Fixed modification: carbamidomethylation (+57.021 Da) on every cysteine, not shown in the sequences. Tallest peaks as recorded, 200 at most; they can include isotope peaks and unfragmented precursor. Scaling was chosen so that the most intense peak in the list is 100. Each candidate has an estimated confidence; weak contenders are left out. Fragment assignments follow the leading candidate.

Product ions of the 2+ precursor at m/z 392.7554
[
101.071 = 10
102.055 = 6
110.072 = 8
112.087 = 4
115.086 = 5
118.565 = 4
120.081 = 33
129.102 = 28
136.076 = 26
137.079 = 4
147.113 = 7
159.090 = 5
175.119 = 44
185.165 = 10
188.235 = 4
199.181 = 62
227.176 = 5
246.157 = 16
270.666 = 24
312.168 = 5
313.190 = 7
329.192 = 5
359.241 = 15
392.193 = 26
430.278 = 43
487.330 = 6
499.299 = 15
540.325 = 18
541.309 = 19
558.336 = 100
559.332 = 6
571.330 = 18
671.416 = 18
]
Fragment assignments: y5 558.336, a2 199.181, y1 175.119, y4 430.278, y5-NH3 541.309, y6 671.416, y2 246.157, y3 359.241, imm(Q) 101.071, LQA internal 313.190, b2 227.176, imm(R-NH3) 112.087
Candidates, best first: {"LLQAIAR": "95%"}
Modifications: none | Calculated monoisotopic mass: 783.4967 Da | Mass error: -0.5 ppm | Share of listed intensity explained: 57% | Bonds covered: 6 of 6 | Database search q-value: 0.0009 | Residues the ladder does not order: none

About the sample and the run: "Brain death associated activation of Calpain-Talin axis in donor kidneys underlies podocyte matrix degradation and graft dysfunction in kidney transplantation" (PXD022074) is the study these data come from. Species sampled: Homo sapiens. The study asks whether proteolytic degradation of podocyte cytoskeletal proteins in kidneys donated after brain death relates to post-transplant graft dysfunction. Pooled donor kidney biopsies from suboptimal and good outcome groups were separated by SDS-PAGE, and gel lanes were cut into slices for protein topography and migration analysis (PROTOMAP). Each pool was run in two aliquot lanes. Sample details: run type: fraction series; material: kidney cortex biopsy, pooled; fraction: gel slice 06. enzyme=trypsin. Acquisition instrument: Q Exactive HF.